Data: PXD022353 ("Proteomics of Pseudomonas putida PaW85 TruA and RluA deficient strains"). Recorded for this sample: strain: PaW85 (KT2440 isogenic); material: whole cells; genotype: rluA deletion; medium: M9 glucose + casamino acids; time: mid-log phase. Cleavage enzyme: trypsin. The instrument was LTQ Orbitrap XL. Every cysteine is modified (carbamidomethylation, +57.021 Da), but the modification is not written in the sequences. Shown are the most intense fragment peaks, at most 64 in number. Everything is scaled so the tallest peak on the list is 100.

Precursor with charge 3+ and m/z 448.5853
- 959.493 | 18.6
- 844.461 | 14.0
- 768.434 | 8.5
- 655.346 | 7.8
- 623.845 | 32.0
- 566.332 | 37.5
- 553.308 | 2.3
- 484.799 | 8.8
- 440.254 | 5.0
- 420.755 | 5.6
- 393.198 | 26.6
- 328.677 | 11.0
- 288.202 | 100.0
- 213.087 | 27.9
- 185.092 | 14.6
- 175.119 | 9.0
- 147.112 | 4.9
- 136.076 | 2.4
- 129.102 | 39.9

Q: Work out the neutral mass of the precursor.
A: 1342.734 Da, i.e. (m/z − 1.00728) × 3.

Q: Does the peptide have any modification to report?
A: No modifications to list.

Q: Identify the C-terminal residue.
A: R, that is, arginine.

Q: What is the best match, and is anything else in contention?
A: PDYKAPLRDIR
Match confidence: 0.99

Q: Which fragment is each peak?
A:
| m/z | ion |
|---|---|
| 136.08 | immonium Y |
| 175.12 | y1 |
| 185.09 | a2 |
| 213.09 | b2 |
| 288.20 | y2 |
| 420.76 | y7^2 |
| 484.80 | y8^2 |
| 566.33 | y9^2 |
| 623.85 | y10^2 |

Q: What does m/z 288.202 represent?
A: m/z 288.202: y2, the last 2 residues (IR), charge 1+.

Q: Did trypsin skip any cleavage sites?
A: Missed sites: 2, after K4 and R8.